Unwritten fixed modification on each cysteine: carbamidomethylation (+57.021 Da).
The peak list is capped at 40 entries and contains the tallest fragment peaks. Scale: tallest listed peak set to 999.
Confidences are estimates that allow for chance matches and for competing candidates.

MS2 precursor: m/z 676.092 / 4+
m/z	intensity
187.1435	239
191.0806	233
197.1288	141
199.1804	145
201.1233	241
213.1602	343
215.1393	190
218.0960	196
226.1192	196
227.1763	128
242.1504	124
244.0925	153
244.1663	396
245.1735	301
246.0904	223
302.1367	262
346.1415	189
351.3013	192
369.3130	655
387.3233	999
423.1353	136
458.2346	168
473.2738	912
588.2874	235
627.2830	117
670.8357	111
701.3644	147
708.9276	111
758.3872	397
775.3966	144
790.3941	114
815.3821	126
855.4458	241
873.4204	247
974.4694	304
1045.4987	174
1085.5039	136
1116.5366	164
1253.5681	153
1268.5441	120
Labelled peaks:
473.2738,y4
701.3644,y6 +PM
758.3872,y7 +G
873.4204,y8 +D
974.4694,y9 +T
1045.4987,y10 +A
1116.5366,y11 +A
246.0904,b2 +NM
588.2874,b6
218.0960,a2
242.1504,int GAI
244.0925,int DGA
Candidates, best first: {"NMITGAAQMDGAILVVAATDGPMPQTK": "90%"}
Elemental formula: C114H193N31O38S3; Theoretical neutral mass: 2700.3285 Da; Matched intensity: 33%; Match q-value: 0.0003; From protein: Elongation factor Tu (tuf2, A0ABY3Z539); Position in protein: 93-119; Order not fixed by the main ion series: N1-M2, I3-A6, A7-V16, P22-M23, P24-K27

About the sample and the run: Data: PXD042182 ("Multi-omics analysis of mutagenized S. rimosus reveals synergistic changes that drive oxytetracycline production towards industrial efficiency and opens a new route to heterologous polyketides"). Derived from Streptomyces rimosus subsp. rimosus. Conditions of this sample: material: cells. The proteins had been digested by trypsin. Analysis was carried out on Q Exactive HF. Charge deconvolution was applied to those fragments whose charge was readable.